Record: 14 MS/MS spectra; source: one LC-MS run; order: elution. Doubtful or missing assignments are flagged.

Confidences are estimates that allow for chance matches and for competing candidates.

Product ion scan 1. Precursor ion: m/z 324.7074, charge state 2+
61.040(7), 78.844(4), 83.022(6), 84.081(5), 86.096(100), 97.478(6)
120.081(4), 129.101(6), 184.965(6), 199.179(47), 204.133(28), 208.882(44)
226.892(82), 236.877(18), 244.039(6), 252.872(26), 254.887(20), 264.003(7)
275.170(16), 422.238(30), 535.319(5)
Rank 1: unidentified
Observed mass: 647.400 Da

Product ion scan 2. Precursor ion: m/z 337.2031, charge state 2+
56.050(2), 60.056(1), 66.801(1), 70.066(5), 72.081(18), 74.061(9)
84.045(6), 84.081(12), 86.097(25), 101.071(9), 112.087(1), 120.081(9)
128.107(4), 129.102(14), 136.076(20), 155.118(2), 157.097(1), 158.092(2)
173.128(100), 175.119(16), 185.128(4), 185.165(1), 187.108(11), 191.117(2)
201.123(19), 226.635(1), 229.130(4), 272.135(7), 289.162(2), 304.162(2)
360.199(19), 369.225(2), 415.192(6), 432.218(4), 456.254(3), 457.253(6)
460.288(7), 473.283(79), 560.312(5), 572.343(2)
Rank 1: unidentified
Observed mass: 672.392 Da

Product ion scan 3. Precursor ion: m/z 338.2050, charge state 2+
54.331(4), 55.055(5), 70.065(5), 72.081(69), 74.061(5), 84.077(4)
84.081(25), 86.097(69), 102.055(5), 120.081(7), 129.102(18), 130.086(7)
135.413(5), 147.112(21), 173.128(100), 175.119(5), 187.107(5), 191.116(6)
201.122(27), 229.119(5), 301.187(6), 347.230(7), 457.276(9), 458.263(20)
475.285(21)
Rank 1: no confident match
Observed mass: 674.395 Da

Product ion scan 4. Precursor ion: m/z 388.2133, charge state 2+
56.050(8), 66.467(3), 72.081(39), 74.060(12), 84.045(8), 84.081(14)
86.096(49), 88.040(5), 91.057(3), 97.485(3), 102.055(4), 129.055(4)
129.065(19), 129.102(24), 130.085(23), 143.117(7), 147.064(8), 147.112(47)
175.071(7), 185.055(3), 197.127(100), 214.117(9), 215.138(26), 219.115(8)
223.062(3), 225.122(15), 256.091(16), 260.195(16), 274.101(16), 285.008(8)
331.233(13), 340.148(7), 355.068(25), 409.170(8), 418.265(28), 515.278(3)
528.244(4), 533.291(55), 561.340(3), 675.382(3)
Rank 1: EIDSAIK
Match confidence: good
Runners-up: none
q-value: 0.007; Observed mass: 774.412 Da
Identified fragments: 147.112 is y(1); 260.195 is y(2); 331.233 is y(3); 418.265 is y(4); 533.291 is y(5); 129.102 is y(1)-18; 130.085 is y(1)-17; 515.278 is y(5)-18; 225.122 is b(2)-18; 340.148 is b(3)-18; 102.055 is a(1); 215.138 is a(2); 256.091 is int(DSA-18); 274.101 is int(DSA); 84.045 is imm E-18; 84.081 is imm K-17; 86.096 is imm L/I; 88.040 is imm D

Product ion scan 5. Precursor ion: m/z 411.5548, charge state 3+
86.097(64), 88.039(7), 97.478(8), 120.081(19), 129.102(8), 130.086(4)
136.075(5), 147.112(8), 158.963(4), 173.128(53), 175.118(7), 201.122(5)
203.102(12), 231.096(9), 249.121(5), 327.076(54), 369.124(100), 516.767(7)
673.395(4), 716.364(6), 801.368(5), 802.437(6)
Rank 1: SITEEEKLQR
Match confidence: fair
Runners-up: none
Observed mass: 1231.643 Da
Identified fragments: 175.118 is y(1); 673.395 is y(5); 802.437 is y(6); 516.767 is y(8)(2+); 201.122 is b(2); 173.128 is a(2); 86.097 is imm L/I

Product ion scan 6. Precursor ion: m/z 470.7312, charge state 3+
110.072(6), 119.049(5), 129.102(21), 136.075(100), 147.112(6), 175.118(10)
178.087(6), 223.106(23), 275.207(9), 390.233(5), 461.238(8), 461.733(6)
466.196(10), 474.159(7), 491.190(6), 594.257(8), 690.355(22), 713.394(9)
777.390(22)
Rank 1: no peptide assigned
Observed mass: 1409.172 Da

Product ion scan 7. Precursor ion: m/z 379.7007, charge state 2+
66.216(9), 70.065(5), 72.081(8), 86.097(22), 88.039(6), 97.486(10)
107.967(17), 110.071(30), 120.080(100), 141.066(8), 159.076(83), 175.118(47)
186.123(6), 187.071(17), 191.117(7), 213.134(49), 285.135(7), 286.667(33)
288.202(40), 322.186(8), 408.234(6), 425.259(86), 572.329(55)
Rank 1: unassigned
Observed mass: 757.387 Da

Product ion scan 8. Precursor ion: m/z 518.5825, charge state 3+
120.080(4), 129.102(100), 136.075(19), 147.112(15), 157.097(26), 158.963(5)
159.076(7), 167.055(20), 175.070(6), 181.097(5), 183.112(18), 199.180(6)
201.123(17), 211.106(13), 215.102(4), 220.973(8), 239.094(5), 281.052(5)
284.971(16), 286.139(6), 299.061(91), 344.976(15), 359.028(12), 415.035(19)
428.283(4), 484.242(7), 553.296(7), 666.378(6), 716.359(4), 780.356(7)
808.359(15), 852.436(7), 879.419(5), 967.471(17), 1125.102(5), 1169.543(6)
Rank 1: unassigned
Observed mass: 1552.726 Da

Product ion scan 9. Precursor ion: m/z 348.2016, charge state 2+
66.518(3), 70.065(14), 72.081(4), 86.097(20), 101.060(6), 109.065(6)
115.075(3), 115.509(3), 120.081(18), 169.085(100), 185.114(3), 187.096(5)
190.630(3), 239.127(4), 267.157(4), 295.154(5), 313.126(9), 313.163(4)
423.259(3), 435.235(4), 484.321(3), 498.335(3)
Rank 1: not identified
Observed mass: 694.389 Da

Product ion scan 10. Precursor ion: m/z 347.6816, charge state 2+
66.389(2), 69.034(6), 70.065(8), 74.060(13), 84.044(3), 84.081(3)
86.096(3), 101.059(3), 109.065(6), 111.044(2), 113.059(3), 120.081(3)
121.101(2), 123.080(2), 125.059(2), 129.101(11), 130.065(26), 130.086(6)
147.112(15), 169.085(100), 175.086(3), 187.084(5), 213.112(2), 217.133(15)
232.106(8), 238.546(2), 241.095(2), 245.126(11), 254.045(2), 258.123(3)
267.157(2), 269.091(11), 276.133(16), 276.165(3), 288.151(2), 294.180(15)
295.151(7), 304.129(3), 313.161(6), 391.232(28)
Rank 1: none found
Observed mass: 693.349 Da

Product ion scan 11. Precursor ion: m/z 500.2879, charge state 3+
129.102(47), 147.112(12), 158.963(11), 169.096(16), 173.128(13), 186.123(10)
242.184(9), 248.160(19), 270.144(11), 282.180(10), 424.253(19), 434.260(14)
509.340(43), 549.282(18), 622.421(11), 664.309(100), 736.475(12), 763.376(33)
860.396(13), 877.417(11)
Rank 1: not identified
Observed mass: 1497.842 Da

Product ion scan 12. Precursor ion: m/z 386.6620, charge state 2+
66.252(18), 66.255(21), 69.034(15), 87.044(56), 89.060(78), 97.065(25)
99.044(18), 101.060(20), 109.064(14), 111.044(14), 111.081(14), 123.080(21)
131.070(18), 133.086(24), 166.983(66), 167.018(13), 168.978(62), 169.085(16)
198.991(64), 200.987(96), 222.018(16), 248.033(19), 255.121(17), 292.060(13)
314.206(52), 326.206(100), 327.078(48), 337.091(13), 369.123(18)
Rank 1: no reliable match
Observed mass: 771.309 Da

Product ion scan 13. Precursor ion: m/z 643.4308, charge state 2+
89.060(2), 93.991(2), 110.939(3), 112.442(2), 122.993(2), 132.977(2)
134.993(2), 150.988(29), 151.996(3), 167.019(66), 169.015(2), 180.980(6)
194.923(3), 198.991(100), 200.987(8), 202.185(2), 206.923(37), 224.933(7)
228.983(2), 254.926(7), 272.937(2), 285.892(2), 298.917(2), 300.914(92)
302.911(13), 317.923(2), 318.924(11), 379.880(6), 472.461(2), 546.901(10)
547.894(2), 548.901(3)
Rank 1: no peptide assigned
Observed mass: 1284.847 Da

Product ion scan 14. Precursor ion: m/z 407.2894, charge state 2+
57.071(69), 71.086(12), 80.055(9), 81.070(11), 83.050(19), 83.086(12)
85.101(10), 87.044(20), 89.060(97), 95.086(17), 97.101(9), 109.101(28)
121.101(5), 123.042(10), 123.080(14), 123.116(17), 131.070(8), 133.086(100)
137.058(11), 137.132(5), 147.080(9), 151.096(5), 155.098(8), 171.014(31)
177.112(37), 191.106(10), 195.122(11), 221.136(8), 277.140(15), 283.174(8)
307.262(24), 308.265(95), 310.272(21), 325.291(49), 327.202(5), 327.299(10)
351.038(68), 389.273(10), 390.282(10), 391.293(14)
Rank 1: unassigned
Observed mass: 812.564 Da

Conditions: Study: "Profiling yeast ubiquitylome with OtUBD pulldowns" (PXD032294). The sample originates from Saccharomyces cerevisiae. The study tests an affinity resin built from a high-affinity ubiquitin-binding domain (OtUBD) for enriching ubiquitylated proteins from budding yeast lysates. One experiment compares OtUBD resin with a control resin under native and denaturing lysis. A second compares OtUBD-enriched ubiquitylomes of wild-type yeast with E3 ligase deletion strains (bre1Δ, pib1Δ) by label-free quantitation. Sample details: material: whole cell lysate, affinity pulldown eluate; medium: YPD; time: mid-exponential phase. Protease for the digest: trypsin. The measurements were made on Q Exactive.